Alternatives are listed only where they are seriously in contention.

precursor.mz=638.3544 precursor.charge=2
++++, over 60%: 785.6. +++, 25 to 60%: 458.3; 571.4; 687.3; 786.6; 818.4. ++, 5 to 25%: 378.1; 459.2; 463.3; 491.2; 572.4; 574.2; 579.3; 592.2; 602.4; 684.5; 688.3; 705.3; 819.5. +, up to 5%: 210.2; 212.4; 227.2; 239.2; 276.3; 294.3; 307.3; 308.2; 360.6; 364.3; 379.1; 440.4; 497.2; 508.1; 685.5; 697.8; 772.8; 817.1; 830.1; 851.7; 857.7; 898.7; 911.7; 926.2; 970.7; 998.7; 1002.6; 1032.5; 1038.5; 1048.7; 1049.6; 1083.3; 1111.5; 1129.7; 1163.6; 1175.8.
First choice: C(pyrocam)YAITLLPTIK (75%)
Peak assignments: 785.6: y7; 458.3: y4; 571.4: y5; 687.3: b6-H2O; 818.4: b7; 786.6: y7 isotope; 491.2: b4; 684.5: y6; 592.2: b5; 378.1: b3; 463.3: a4; 705.3: b6; 459.2: y4 isotope; 572.4: y5 isotope; 819.5: b7 isotope; 574.2: b5-H2O; 688.3: b6-H2O isotope; 440.4: y4-H2O; 379.1: b3 isotope; 685.5: y6 isotope; 1111.5: b10-H2O

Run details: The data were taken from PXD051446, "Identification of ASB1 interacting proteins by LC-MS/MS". Species: Mus musculus. Sample details: material: testis; treatment: anti-ASB1 immunoprecipitation; extract: immunoprecipitate, in-gel tryptic digest. Proteins were subjected to digestion with trypsin. The instrument used was LTQ Orbitrap Velos. Fragment tolerance: 0.5 m/z.